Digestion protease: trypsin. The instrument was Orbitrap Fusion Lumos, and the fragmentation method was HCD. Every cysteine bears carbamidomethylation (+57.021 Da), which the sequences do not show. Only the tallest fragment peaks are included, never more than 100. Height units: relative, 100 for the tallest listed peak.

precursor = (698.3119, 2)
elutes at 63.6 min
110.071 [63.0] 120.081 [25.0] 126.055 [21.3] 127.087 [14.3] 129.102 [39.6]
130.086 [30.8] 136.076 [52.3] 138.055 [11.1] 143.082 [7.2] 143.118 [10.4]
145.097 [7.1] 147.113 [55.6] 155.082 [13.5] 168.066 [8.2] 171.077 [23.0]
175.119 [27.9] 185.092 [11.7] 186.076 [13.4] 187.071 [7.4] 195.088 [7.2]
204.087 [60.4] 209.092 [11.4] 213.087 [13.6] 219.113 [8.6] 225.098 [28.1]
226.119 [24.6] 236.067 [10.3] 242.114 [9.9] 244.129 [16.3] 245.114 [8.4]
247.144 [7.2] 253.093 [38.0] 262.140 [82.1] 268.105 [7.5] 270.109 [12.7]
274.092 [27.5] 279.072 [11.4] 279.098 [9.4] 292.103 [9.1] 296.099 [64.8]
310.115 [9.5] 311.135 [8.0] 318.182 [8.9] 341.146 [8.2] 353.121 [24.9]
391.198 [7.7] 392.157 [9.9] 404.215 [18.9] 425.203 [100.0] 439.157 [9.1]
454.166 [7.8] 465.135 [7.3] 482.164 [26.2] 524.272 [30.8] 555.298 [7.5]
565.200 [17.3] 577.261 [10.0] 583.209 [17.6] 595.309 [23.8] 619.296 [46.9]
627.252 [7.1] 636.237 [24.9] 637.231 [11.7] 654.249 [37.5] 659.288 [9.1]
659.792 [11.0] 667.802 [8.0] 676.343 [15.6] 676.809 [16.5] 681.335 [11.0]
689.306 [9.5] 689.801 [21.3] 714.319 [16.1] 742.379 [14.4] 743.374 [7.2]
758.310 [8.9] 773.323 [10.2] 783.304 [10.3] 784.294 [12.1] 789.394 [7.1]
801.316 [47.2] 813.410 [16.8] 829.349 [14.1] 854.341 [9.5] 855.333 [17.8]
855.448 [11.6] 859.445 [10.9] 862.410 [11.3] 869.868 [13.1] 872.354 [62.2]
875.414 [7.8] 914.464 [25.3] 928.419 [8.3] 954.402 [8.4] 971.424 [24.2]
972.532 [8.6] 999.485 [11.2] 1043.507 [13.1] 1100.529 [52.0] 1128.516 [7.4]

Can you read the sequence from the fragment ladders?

Precursor m/z = 698.3119, charge = 2+, neutral mass = 1394.609 Da.

y ions: C-terminus first, starting mass water plus a proton (19.018):
y1 147.113: +128.095 = K
y2 262.140: +115.027 = D
y3 425.203: +163.063 = Y
y4 524.272: +99.069 = V
y5 595.309: +71.037 = A
y6 742.379: +147.070 = F
y7 813.410: +71.031 = A
y8 914.464: +101.054 = T
y9 1043.507: +129.043 = E
y10 1100.529: +57.022 = G
MH+ - last y ion: 295.09 = a gap, not read here

Starting from a proton (1.007), the b series reads from the N-terminus:
b? 296.099: +295.092 = a gap, not read here
b? 353.121: +57.022 = G
b? 482.164: +129.043 = E
b? 583.209: +101.045 = T
b? 654.249: +71.040 = A
b? 801.316: +147.067 = F
b? 872.354: +71.038 = A
b? 971.424: +99.070 = V
Taking water and the last b ion from MH+ leaves 406.18 = a gap, not read here

Result: [gap 295.092]GETAFAVYDK, incomplete where a mass is shown.

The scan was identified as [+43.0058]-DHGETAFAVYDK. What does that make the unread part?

Gap 295.092 -> [+43.0058]-DH (295.092)
Peptide mass: 1394.610 Da (calculated).

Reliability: 90%
Identified fragments: 110.071 -> imm H | 120.081 -> imm F | 129.102 -> y(1)-H2O | 130.086 -> y(1)-NH3 | 136.076 -> imm Y | 147.113 -> y(1) | 187.071 -> int. GE | 195.088 -> int. HG | 219.113 -> int. AF | 244.129 -> y(2)-H2O | 245.114 -> y(2)-NH3 | 262.140 -> y(2) | 268.105 -> a(2) | 279.098 -> int. YD | 296.099 -> b(2) | 318.182 -> int. FAV | 353.121 -> b(3) | 391.198 -> int. TAFA | 392.157 -> b(7)-H2O^2 | 425.203 -> y(3) | 454.166 -> a(4) | 482.164 -> b(4) | 524.272 -> y(4) | 565.200 -> b(5)-H2O | 583.209 -> b(5) | 595.309 -> y(5) | 619.296 -> y(11)^2 | 636.237 -> b(6)-H2O | 654.249 -> b(6) | 689.306 -> prec-H2O^2 | 689.801 -> prec-NH3^2 | 742.379 -> y(6) | 773.323 -> a(7) | 783.304 -> b(7)-H2O | 801.316 -> b(7) | 813.410 -> y(7) | 854.341 -> b(8)-H2O | 872.354 -> b(8) | 914.464 -> y(8) | 971.424 -> b(9) | 1043.507 -> y(9) | 1100.529 -> y(10)